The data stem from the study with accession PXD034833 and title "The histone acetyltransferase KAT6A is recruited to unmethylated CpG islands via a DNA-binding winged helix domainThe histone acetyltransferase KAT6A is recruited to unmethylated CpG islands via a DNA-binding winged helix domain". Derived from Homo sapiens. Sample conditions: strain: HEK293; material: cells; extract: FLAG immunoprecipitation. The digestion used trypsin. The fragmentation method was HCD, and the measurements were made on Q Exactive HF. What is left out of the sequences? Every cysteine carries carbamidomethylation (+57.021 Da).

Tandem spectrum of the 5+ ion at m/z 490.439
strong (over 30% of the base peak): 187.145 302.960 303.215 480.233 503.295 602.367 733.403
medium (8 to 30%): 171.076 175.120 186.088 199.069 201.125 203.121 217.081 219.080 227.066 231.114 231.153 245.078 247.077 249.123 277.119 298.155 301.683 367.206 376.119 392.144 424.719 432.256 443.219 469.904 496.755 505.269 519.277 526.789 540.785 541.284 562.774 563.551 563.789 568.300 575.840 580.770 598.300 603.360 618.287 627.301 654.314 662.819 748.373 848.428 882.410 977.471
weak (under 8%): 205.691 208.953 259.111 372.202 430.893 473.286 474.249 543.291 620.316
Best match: KWGFTKFNADEFEDMVAEKR
Confidence in the match: 99%
Elemental formula: C111H162N28O33S | Monoisotopic mass: 2447.1580 Da | Intensity explained: 70% | Bond coverage: 15 of 19 | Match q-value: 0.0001 | Species: Homo sapiens | Measured neutral mass: 2447.159 Da | Order not fixed by the main ion series: K1-G3, K6-N8
Peak assignments:
175.120  y1
186.088  int. NA
217.081  int. DE-CO
219.080  int. DM-CO
227.066  int. DE-H2O
231.114  int. FT-H2O
245.078  int. DE
247.077  int. DM
249.123  int. FT
277.119  int. EF
298.155  b2-NH3
301.683  y5 2+
303.215  y2
367.206  y6 2+
372.202  b3
376.119  int. EDM
392.144  int. DEF
424.719  y7 2+
432.256  y3
480.233  y8-H2O 2+
496.755  b8-NH3 2+
503.295  y4
505.269  b8 2+
519.277  b4
540.785  b9 2+
541.284  b9 2+ isotope
562.774  y9 2+
598.300  b10 2+
602.367  y5
618.287  y10-H2O 2+
620.316  b5
627.301  y10 2+
654.314  b11-NH3 2+
662.819  b11 2+
733.403  y6
848.428  y7
977.471  y8